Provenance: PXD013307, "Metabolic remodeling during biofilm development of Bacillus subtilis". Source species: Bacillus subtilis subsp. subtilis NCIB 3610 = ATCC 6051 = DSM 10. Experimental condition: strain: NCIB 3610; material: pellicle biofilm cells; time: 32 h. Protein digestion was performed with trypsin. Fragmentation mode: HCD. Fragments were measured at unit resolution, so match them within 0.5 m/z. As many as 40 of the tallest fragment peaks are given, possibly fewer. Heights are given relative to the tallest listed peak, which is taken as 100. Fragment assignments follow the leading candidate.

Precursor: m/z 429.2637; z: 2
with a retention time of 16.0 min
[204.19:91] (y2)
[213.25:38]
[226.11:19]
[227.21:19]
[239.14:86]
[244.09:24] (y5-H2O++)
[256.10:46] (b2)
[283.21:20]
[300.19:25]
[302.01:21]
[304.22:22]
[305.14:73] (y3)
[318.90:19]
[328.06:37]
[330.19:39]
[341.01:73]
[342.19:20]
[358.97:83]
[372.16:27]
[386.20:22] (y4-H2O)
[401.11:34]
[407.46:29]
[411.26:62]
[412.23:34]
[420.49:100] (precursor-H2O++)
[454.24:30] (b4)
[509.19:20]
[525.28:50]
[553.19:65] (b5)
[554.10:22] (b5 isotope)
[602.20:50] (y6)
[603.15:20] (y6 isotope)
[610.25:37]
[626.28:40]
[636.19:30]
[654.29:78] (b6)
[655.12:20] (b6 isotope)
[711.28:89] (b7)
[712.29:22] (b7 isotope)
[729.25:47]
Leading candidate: VRPTVTGK
Match confidence: very strong, 98%
Other contenders: -
PTMs: none
Elemental formula: C37H68N12O11
Theoretical neutral mass: 856.5131 Da
Error: -0.2 ppm
Backbone bonds with an ion: 5 of 7
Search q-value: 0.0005
Species: Bacillus subtilis
Order taken from the database: V1-R2, P3-T4